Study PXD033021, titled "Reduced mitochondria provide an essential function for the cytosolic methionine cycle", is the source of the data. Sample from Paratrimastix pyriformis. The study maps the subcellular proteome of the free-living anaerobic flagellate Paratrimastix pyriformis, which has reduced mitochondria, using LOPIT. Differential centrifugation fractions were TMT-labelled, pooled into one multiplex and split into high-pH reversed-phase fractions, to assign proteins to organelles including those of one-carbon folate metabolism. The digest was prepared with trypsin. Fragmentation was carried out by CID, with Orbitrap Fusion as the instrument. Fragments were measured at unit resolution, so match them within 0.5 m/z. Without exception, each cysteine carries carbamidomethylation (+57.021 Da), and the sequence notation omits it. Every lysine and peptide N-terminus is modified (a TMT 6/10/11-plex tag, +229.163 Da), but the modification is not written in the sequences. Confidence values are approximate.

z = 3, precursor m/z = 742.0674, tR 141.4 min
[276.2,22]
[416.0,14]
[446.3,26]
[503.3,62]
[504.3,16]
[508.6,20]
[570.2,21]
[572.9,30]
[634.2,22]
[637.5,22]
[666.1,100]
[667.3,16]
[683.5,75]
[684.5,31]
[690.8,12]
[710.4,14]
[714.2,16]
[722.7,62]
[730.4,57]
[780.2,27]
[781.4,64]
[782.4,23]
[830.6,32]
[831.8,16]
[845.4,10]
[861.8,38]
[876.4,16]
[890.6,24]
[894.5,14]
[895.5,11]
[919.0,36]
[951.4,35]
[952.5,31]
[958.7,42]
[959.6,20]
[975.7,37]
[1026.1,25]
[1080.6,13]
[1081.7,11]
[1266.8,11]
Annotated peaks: 276.2 = y_2 +TR, 446.3 = y_4 +GL, 503.3 = y_5 +G, 781.4 = y_7 +DY, 894.5 = y_8 +L, 951.4 = y_9 +G, 1080.6 = y_10 +E, 634.2 = y_12(2+) +GE, 683.5 = b_4, 830.6 = b_5 +F, 958.7 = b_6 +Q, 572.9 = b_8(2+) +GE, 637.5 = b_9(2+) +E, 666.1 = b_10(2+) +G, 722.7 = b_11(2+) +L, 780.2 = b_12(2+) +D, 861.8 = b_13(2+) +Y, 919.0 = b_15(2+) +GG, 876.4 = y_8-H2O, 504.3 = y_5 isotope, 684.5 = b_4 isotope, 782.4 = y_7 isotope, 959.6 = b_6 isotope, 1081.7 = y_10 isotope
Potential peptides:
1. LQVIFQGEEGLDYGGLTR: 0.99
Monoisotopic mass: 2223.1738 Da
Error: +2.9 ppm
Share of listed intensity explained: 71%
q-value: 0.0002
Source protein: HECT-type E3 ubiquitin transferase (PAPYR_297, A0ABQ8V1V1)
Protein positions: 440-457
Protein's organism: Paratrimastix pyriformis
Measured neutral mass: 2223.180 Da